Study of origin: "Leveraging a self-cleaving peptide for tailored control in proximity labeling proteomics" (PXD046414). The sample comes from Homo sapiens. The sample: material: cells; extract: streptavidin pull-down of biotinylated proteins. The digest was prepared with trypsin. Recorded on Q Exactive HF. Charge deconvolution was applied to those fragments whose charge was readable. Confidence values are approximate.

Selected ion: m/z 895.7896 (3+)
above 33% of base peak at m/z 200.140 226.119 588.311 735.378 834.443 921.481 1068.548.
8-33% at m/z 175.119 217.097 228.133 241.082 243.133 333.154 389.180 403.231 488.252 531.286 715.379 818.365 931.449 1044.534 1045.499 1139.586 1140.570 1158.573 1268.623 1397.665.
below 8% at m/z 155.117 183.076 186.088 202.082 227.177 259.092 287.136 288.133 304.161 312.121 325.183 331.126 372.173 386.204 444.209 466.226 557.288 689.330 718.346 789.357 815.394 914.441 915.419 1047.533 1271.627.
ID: IEELEETNKNLQKAEEELQELR
Confidence: uncertain
Peak labels: y1 +R = 175.119, y8 = 1045.499, y15++ = 921.481, b2 +IE = 243.133, b3 +E = 372.173